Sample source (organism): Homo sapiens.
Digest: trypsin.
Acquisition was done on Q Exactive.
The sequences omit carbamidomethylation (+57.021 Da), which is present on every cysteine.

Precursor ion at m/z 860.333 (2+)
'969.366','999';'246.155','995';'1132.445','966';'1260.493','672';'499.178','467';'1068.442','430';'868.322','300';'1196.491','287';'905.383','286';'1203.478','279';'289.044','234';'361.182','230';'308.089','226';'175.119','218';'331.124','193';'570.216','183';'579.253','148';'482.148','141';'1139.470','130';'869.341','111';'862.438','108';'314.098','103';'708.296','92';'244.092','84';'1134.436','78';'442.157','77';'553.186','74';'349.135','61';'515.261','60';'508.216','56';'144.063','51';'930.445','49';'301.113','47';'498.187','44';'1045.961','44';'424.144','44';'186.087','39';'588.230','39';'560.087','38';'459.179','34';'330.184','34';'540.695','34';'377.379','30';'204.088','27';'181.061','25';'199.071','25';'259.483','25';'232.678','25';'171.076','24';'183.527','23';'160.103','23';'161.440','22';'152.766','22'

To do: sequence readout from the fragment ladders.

The precursor ion at m/z 860.333 carries charge 2+, so its neutral mass is 1718.651 Da.

The y series is read from the C-terminus and starts from water plus a proton (19.018):
y1 175.119: +156.101 = R
y2 246.155: +71.036 = A
y3 361.182: +115.027 = a mass that would fit D
y4 508.216: +147.034 = M(+15.99)
y5 579.253: +71.037 = A
y6 708.296: +129.043 = E
y7 868.322: +160.026 = C(+57.02)
y8 969.366: +101.044 = T
y9 1132.445: +163.079 = Y
y10 1203.478: +71.033 = A
y11 1260.493: +57.015 = G
Interval from the last y ion to the full peptide (MH+): 459.17 = a gap, left open

So far the sequence reads [459.17 Da]GAYTCEAM[Oxidation][115.027 Da]AR, with masses in place of the unread parts.

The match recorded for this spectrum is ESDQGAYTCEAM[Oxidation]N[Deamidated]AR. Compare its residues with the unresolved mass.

- ESDQ: calculated 459.160, observed 459.17
- N[Deamidated]: calculated 115.027, observed 115.027
The whole peptide comes to 1718.651 Da, against 1718.651 measured.

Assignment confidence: 0.99
Interpreted peaks: {"y1": 175.12, "y2": 246.16, "y3": 361.18, "y4": 508.22, "y5": 579.25, "y6": 708.30, "y7": 868.32, "y8": 969.37, "y9": 1132.45, "y10": 1203.48, "y11": 1260.49, "b6": 588.23, "y9-64": 1068.44, "y10-64": 1139.47, "y11-64": 1196.49, "b2-18": 199.07, "b3-18": 314.10, "b4-18": 442.16, "b5-18": 499.18, "b6-18": 570.22, "internal QG": 186.09, "internal DQ": 244.09, "internal DQG": 301.11, "internal SDQ": 331.12}